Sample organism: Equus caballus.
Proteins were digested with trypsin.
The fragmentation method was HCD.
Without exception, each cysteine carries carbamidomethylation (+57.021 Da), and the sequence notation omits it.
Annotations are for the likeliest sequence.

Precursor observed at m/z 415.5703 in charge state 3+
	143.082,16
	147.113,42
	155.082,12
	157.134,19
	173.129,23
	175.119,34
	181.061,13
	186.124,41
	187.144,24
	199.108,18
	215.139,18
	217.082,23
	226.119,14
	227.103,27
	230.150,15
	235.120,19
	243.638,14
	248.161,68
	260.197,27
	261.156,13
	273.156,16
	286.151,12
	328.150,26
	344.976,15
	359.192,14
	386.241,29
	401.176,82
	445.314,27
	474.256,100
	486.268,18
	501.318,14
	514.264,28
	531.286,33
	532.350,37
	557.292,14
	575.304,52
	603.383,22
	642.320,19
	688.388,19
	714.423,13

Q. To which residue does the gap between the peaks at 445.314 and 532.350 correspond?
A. With a residue mass of 87.032, serine (S) matches the gap of 87.036.

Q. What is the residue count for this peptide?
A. It has 11 residues.

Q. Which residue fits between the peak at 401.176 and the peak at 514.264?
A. Gap: 113.088 | Match: leucine or isoleucine (L/I) | Residue mass: 113.084

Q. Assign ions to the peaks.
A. 147.113 is y1 | 260.197 is y2 | 445.314 is y4 | 532.350 is y5 | 603.383 is y6 | 401.176 is b3 | 514.264 is b4 | 642.320 is b5 | 217.082 is a2 | 486.268 is a4 | 273.156 is internal SGK | 386.241 is internal SGKL

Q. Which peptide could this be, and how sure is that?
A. DERIQASGKLK
Match confidence: confident, 99%